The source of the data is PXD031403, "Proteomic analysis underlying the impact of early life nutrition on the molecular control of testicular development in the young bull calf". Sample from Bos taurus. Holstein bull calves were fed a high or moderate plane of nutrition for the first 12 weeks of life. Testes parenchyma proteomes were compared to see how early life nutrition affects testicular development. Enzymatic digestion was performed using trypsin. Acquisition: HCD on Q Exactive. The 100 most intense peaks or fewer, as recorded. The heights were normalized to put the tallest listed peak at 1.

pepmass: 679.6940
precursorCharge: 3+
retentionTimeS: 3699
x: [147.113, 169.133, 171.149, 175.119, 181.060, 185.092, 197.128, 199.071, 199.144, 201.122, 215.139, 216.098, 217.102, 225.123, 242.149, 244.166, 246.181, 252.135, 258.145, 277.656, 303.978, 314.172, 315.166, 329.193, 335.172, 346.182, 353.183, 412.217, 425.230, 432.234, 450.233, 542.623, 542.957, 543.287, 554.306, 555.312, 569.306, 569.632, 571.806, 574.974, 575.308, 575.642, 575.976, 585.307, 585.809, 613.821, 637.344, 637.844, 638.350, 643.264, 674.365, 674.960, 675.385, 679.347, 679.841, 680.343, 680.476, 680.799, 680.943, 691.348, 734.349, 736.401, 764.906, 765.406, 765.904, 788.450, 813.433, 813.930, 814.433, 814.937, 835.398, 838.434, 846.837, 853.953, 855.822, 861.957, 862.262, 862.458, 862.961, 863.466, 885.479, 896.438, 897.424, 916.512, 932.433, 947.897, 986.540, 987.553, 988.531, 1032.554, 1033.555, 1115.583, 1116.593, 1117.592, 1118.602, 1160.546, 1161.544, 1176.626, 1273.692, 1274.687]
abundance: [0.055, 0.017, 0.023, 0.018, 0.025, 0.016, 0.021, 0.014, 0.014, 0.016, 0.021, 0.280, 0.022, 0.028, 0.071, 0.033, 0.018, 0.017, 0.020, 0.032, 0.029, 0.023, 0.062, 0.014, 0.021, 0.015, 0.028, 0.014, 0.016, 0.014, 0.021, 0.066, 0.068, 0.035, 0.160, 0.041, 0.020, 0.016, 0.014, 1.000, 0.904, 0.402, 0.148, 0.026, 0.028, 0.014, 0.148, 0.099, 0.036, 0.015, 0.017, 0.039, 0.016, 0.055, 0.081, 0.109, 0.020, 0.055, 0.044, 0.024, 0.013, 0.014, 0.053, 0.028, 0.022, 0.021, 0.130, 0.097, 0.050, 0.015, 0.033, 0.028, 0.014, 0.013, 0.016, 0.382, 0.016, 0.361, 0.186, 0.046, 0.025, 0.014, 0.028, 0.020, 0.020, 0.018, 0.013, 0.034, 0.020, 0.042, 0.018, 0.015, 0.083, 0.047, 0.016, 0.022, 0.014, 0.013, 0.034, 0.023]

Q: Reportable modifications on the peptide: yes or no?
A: No reportable modification.

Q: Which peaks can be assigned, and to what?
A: [(175.119, "y1 +R"), (329.193, "y3 +GP"), (554.306, "y5 +PQ"), (277.656, "y5^2"), (346.182, "y6^2 +H"), (838.434, "y7 +F"), (1176.626, "y10 +PLQ"), (1273.692, "y11 +P"), (637.344, "y11^2"), (736.401, "y13^2 +PT"), (764.906, "y14^2 +G"), (813.433, "y15^2 +P"), (861.957, "y16^2 +P"), (574.974, "y16^3"), (216.098, "b2 +SQ"), (315.166, "b3 +V"), (412.217, "b4 +P"), (199.071, "b2-NH3"), (252.135, "internal-PPG"), (353.183, "internal-PGPT"), (450.233, "internal-PPGPT"), (217.102, "b2 13C"), (555.312, "y5 13C"), (575.308, "y16^3 13C"), (575.642, "y16^3 13C2"), (575.976, "y16^3 13C3"), (637.844, "y11^2 13C"), (638.350, "y11^2 13C2"), (765.406, "y14^2 13C"), (765.904, "y14^2 13C2"), (813.930, "y15^2 13C"), (814.433, "y15^2 13C2"), (814.937, "y15^2 13C3"), (862.458, "y16^2 13C"), (862.961, "y16^2 13C2"), (863.466, "y16^2 13C3"), (1274.687, "y11 13C")]

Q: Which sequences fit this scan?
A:
* SQVPPGPTPPLQFHPQGPR (0.99)